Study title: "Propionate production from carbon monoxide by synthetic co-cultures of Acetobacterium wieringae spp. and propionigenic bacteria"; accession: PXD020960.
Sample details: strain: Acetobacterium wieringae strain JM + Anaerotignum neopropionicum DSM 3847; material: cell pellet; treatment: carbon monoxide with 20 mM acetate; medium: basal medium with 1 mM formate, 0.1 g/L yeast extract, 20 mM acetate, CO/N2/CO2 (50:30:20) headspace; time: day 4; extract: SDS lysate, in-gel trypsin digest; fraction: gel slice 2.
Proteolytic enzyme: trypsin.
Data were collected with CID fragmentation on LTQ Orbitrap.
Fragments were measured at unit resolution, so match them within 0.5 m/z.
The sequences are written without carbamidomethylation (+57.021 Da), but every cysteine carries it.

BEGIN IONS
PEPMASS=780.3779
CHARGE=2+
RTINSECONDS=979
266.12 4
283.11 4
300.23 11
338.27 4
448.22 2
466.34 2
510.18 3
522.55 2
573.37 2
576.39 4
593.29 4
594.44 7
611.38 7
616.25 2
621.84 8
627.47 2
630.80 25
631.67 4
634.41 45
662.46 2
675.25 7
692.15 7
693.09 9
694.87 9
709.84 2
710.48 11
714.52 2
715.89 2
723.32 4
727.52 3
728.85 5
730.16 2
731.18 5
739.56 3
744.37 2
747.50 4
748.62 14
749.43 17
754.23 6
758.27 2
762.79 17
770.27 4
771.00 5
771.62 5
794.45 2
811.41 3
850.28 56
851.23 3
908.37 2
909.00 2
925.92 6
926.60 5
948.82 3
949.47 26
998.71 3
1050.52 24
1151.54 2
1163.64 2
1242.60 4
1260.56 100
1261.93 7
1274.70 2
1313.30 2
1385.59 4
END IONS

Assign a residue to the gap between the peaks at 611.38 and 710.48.
With a residue mass of 99.07, valine (V) matches the gap of 99.10.

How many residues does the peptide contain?
Number of residues: 14.

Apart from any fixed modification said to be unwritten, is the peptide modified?
Yes, specifically oxidation on M12.

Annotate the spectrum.
y5+ at 634.41, y6+ at 749.43, y7+ at 850.28, y8+ at 949.47, y9+ at 1050.52, y10+ at 1163.64, y11+ at 1260.56, y11++ at 630.80, y12++ at 694.87, b3+ at 300.23, b6+ at 611.38, b7+ at 710.48, b8+ at 811.41, b9+ at 926.60, b13+ at 1385.59, y8-H2O++ at 466.34, y11-H2O+ at 1242.60, y11-H2O++ at 621.84, b3-NH3+ at 283.11, b6-H2O+ at 593.29, b6-NH3+ at 594.44, b8-NH3+ at 794.45, precursor-H2O++ at 771.62, y7+ M+1 at 851.23

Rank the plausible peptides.
NGQPLTVTDPNM[Oxidation]TR
P(correct): 0.99

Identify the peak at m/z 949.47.
m/z 949.47 corresponds to y8+, i.e. the last 8 residues (VTDPNMTR), charge 1+.